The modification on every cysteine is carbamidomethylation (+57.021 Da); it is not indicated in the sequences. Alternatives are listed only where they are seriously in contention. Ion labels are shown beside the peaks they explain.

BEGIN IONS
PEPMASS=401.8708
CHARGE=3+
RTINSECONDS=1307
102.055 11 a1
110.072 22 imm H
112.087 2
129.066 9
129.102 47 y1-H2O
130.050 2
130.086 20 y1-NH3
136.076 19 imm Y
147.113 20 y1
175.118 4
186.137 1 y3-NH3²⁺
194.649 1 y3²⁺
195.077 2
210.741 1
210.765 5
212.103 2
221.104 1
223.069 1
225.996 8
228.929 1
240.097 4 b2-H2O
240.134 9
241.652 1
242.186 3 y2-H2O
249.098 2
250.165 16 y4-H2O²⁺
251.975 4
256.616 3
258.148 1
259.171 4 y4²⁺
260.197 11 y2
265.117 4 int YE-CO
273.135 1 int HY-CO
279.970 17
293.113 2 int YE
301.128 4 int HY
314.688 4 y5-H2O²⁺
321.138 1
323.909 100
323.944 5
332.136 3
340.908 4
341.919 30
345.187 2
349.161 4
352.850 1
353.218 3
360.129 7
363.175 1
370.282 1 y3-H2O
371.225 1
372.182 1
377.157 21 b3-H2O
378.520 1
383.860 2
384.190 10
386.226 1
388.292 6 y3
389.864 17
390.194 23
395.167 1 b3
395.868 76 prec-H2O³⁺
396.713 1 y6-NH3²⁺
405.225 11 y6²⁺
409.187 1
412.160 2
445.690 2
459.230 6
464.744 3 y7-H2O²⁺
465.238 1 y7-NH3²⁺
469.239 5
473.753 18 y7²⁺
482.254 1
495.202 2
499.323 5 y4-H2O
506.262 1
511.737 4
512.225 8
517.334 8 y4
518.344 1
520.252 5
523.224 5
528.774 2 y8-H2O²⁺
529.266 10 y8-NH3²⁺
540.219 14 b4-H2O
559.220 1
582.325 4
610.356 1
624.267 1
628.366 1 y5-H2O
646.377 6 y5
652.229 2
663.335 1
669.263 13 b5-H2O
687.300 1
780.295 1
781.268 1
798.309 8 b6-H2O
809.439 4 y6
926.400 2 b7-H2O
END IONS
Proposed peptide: EQHYEEKIK
How sure: 99%
Modified residues: none
Monoisotopic mass: 1202.5932 Da
Precursor error: -2.1 ppm
Protein match: Citron Rho-interacting kinase (CIT, O14578)
Protein positions: 718-726
Organism: Homo sapiens
Stretches of unproven order: E1-Q2

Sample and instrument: The sample comes from Homo sapiens. Recorded for this sample: material: cultured breast cancer cells. Protein digestion was performed with trypsin. Fragmentation technique: HCD.